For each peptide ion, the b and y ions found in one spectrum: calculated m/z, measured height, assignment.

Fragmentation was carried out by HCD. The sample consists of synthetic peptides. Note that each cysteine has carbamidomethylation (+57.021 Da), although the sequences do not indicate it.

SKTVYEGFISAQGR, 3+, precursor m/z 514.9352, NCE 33
175.119	5	y(1)
216.134	4	b(2)
232.140	5	y(2)
259.638	2	y(5) 2+
316.180	2	y(6) 2+
317.182	1	b(3)
360.199	13	y(3)
416.250	2	b(4)
431.236	23	y(4)
518.268	100	y(5)
579.314	3	b(5)
631.352	25	y(6)
708.356	2	b(6)
765.378	10	b(7)
778.421	3	y(7)
835.442	5	y(8)
912.446	14	b(8)

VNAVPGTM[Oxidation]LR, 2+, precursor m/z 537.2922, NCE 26
214.119	14	b(2)
285.156	61	b(3)
345.684	7	y(6) 2+
384.224	15	b(4)
395.218	2	y(7) 2+
593.308	1	y(5)
690.360	100	y(6)
789.429	5	y(7)
860.466	7	y(8)

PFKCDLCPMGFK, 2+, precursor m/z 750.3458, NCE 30
147.113	26	y(1)
245.128	30	b(2)
294.181	17	y(2)
351.203	30	y(3)
373.223	14	b(3)
533.254	10	b(4)
579.296	94	y(5)
628.285	70	y(10) 2+
648.281	12	b(5)
701.819	28	y(11) 2+
739.327	29	y(6)
761.365	12	b(6)
852.411	28	y(7)
921.396	13	b(7)
967.438	41	y(8)
1127.468	100	y(9)
1255.563	29	y(10)

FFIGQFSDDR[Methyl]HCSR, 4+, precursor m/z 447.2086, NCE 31
175.119	7	y(1)
262.151	1	y(2)
280.124	1	y(4) 2+
282.133	2	y(6) 3+
295.144	28	b(2)
365.182	27	y(5) 2+
398.509	2	y(9) 3+
408.228	5	b(3)
422.182	6	y(3)
422.696	46	y(6) 2+
465.250	2	b(4)
480.209	21	y(7) 2+
523.725	58	y(8) 2+
559.241	12	y(4)
597.259	56	y(9) 2+
661.289	10	y(10) 2+
689.799	100	y(11) 2+
746.341	6	y(12) 2+

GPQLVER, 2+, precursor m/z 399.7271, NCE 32
155.081	33	b(2)
175.119	40	y(1)
283.140	12	b(3)
304.162	19	y(2)
371.216	18	y(6) 2+
396.224	3	b(4)
403.230	57	y(3)
516.314	100	y(4)
644.373	77	y(5)

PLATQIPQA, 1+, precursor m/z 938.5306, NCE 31
211.144	16	b(2)
282.181	40	b(3)
315.166	42	y(3)
383.229	25	b(4)
428.250	10	y(4)
511.287	100	b(5)
624.372	65	b(6)

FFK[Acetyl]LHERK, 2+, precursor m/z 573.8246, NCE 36
147.113	8	y(1)
285.161	7	y(4) 2+
295.144	14	b(2)
303.214	29	y(2)
341.703	3	y(5) 2+
426.756	39	y(6) 2+
432.257	29	y(3)
465.250	60	b(3)
500.290	47	y(7) 2+
569.315	95	y(4)
578.334	2	b(4)
682.399	100	y(5)
715.393	3	b(5)
844.435	3	b(6)
852.505	91	y(6)
999.573	23	y(7)

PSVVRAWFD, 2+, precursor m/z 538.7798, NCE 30
134.045	8	y(1)
185.092	33	b(2)
281.113	25	y(2)
284.160	11	b(3)
398.727	23	b(7) 2+
472.261	23	b(8) 2+
610.367	9	b(6)
694.331	16	y(5)
793.399	40	y(6)
796.446	41	b(7)
892.468	52	y(7)
943.515	5	b(8)
979.500	100	y(8)

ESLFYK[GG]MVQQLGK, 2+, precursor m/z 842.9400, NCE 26
147.113	12	y(1)
204.134	77	y(2)
217.082	11	b(2)
317.218	34	y(3)
330.166	37	b(3)
445.277	42	y(4)
477.234	25	b(4)
523.295	8	y(8) 2+
573.336	56	y(5)
604.826	50	y(9) 2+
640.298	13	b(5)
672.404	44	y(6)
678.361	93	y(10) 2+
684.834	3	b(10) 2+
734.903	48	y(11) 2+
769.887	4	b(12) 2+
778.419	14	y(12) 2+
803.444	100	y(7)
882.436	29	b(6)
1013.476	14	b(7)
1045.582	96	y(8)
1112.544	24	b(8)
1208.646	91	y(9)
1240.603	14	b(9)
1355.714	30	y(10)
1368.662	11	b(10)
1481.746	21	b(11)
1538.767	5	b(12)

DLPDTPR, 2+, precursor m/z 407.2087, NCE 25
229.118	7	b(2)
272.172	2	y(2)
293.153	100	y(5) 2+
373.219	11	y(3)
488.246	12	y(4)
585.299	54	y(5)

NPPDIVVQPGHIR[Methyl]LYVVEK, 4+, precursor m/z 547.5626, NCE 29
147.113	5	y(1)
212.103	5	b(2)
276.155	4	y(2)
375.224	1	y(3)
442.263	12	y(11) 3+
517.324	1	y(8) 2+
537.267	5	b(5)
585.853	3	y(9) 2+
614.364	5	y(10) 2+
636.335	13	b(6)
659.382	17	y(17) 3+
662.890	100	y(11) 2+
691.733	3	y(18) 3+
719.402	4	b(13) 2+
726.920	12	y(12) 2+
735.404	6	b(7)
776.454	18	y(13) 2+
825.988	8	y(14) 2+
863.462	1	b(8)
882.530	5	y(15) 2+
940.044	5	y(16) 2+

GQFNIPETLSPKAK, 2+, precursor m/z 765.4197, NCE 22
147.113	3	y(1)
186.087	11	b(2)
218.150	2	y(2)
333.156	5	b(3)
443.298	9	y(4)
447.199	10	b(4)
485.782	2	y(9) 2+
530.330	6	y(5)
560.283	41	b(5)
599.346	3	y(11) 2+
643.414	1	y(6)
672.880	13	y(12) 2+
873.504	1	y(8)
970.557	100	y(9)
1000.510	2	b(9)
1083.641	5	y(10)
1087.542	2	b(10)
1197.684	6	y(11)
1344.752	4	y(12)